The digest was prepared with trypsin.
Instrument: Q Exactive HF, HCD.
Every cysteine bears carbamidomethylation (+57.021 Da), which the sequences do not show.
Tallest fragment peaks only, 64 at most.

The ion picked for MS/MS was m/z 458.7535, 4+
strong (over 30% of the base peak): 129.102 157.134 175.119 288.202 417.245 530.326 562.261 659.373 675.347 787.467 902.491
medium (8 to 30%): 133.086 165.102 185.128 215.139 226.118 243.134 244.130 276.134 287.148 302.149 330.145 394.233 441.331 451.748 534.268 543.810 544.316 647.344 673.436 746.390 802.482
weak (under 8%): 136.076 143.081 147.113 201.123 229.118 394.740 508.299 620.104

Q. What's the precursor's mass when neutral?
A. The expression (m/z − 1.00728) × 4 evaluates to 1830.985 Da.

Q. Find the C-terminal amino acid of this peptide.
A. Arginine (R)

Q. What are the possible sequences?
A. FREELAALDKEIEIR
Confidence: 99%
Other possibilities: none

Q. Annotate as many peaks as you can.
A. 175.12 [y1+], 288.20 [y2+], 417.25 [y3+], 530.33 [y4+], 659.37 [y5+], 787.47 [y6+], 394.23 [y6++], 902.49 [y7+], 451.75 [y7++], 508.30 [y8++], 543.81 [y9++], 562.26 [b4+], 675.35 [b5+], 746.39 [b6+], 287.15 [b2-NH3+], 534.27 [a4+], 143.08 [int AA], 157.13 [int LA-CO], 185.13 [int LA], 201.12 [int LD-CO], 215.14 [int EL-CO], 229.12 [int LD], 243.13 [int EL], 244.13 [int DK], 544.32 [y9++ 13C]